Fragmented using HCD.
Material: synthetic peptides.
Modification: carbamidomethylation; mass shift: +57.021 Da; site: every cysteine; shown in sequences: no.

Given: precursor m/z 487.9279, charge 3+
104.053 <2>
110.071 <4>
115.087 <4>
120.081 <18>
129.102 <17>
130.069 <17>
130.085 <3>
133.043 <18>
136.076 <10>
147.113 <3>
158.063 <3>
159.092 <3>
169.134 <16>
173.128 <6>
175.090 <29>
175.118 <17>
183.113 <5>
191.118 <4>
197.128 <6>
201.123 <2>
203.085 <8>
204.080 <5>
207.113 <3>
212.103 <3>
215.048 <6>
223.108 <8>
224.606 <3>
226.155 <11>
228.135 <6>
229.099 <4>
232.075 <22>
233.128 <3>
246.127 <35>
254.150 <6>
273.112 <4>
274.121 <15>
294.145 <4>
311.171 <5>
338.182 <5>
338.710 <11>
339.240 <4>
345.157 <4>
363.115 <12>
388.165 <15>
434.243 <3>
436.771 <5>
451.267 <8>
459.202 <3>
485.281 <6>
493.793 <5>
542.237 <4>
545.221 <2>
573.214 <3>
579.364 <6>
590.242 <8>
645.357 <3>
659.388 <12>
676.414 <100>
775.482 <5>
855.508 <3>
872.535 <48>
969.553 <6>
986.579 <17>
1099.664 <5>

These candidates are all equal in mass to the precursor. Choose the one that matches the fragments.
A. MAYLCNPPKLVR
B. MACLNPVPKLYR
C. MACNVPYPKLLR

MACLNPVPKLYR, candidate B. The b and y ion matches total 2 for A, 15 for B and 4 for C.

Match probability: 99%
Interpreted peaks: 175.118 [y1] | 338.182 [y2] | 451.267 [y3] | 579.364 [y4] | 676.414 [y5] | 338.710 [y5++] | 775.482 [y6] | 872.535 [y7] | 436.771 [y7++] | 986.579 [y8] | 493.793 [y8++] | 1099.664 [y9] | 203.085 [b2] | 363.115 [b3] | 590.242 [b5] | 434.243 [y3-NH3] | 659.388 [y5-NH3] | 855.508 [y7-NH3] | 969.553 [y8-NH3] | 485.281 [y8-NH3++] | 573.214 [b5-NH3] | 175.090 [a2] | 169.134 [internal PV-CO] | 197.128 [internal PV] | 204.080 [internal AC-CO] | 212.103 [internal NP] | 226.155 [internal PK] | 228.135 [internal LN] | 232.075 [internal AC] | 246.127 [internal CL-CO] | 274.121 [internal CL] | 311.171 [internal NPV] | 339.240 [internal PKL] | 345.157 [internal ACL] | 388.165 [internal CLN] | 459.202 [internal ACLN] | 104.053 [M immonium] | 133.043 [C(cam) immonium] | 136.076 [Y immonium]